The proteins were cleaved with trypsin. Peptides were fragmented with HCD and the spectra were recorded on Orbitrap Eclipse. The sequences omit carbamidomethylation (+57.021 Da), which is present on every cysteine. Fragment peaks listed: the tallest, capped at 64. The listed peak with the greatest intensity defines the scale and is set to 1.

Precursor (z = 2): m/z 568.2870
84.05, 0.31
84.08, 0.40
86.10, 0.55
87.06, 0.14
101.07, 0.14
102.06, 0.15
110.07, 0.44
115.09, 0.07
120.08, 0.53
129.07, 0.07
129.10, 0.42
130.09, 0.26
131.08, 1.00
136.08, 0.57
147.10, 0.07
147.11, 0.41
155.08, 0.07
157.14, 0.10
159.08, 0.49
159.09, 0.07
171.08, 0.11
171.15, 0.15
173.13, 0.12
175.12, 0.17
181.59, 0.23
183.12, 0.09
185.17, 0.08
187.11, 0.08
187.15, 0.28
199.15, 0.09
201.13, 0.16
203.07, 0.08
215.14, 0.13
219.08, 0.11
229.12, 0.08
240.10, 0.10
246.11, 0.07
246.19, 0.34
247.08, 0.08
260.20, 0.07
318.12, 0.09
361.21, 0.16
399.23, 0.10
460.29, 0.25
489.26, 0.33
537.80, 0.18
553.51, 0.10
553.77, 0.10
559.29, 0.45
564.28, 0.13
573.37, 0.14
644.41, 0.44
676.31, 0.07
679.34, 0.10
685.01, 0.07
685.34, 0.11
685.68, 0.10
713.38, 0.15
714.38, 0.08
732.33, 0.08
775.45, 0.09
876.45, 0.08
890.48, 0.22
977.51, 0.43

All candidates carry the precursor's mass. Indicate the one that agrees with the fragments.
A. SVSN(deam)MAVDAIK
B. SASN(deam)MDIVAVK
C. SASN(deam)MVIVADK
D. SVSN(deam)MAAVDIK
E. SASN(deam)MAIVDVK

E, that is, SASN(deam)MAIVDVK.

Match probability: 99%
Fragment assignments: {"147.11": "y1", "246.19": "y2", "361.21": "y3", "460.29": "y4", "573.37": "y5", "644.41": "y6", "775.45": "y7", "890.48": "y8", "977.51": "y9", "489.26": "y9^2", "159.08": "b2", "246.11": "b3", "676.31": "b7", "129.10": "y1-H2O", "130.09": "y1-NH3", "131.08": "a2", "559.29": "p-H2O^2", "203.07": "internal SN(deam)", "219.08": "internal N(deam)M-CO", "247.08": "internal N(deam)M", "318.12": "internal N(deam)MA", "399.23": "internal AIVD", "84.08": "immonium K-NH3", "86.10": "immonium L/I"}